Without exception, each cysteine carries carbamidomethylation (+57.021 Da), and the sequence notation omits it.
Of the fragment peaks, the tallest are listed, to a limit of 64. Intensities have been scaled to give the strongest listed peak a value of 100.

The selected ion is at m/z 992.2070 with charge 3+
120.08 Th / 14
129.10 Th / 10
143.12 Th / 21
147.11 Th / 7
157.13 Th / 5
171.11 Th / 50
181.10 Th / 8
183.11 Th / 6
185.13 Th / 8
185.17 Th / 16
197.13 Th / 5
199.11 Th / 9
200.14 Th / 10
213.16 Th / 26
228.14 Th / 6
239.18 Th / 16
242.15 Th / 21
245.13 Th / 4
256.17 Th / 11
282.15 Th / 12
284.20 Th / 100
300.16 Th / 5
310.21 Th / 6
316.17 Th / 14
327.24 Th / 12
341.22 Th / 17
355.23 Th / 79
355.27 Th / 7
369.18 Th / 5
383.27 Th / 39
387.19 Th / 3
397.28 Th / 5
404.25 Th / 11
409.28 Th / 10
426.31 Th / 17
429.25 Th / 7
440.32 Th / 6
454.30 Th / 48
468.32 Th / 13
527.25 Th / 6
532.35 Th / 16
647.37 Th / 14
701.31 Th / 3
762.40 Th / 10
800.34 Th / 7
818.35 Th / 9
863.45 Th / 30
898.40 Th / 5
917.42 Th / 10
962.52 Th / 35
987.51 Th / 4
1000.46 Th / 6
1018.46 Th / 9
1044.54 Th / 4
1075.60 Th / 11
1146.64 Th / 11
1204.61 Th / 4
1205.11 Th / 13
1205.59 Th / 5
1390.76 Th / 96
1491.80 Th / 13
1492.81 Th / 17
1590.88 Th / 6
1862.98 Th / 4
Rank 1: AVLVAIPTTSGTGSEVTPFAIVTDDKTGVK
ID confidence: confident, 99%
Modifications: none | Explained intensity: 70% | Cleavages seen: 17 of 29 | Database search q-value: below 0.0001 | Source protein: Aldehyde-alcohol dehydrogenase (adhE, A0A0B7H3C5) | Observed mass: 2973.599 Da
Peak assignments: y1 = 147.11; y4 = 404.25; y5 = 532.35; y6 = 647.37; y7 = 762.40; y8 = 863.45; y9 = 962.52; y10 = 1075.60; y11 = 1146.64; y13 = 1390.76; y14 = 1491.80; y15 = 1590.88; y24^2 = 1204.61; b2 = 171.11; b3 = 284.20; b4 = 383.27; b5 = 454.30; y1-H2O = 129.10; a2 = 143.12; a4 = 355.27; a5 = 426.31; int(AI-CO) = 157.13; int(PT-H2O) = 181.10; int(AI) = 185.13; int(VL-CO) = 185.17; int(PT) = 199.11; int(VL) = 213.16; int(PF) = 245.13; int(PTT-H2O) = 282.15; int(PTT) = 300.16; int(PFA) = 316.17; int(PTTS) = 387.19; int(LVAI) = 397.28; int(PFAI) = 429.25; F immonium = 120.08; y14 isotope = 1492.81

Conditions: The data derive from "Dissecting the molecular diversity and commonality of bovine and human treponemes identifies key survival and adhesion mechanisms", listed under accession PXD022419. enzyme=trypsin. Data were collected on Q Exactive.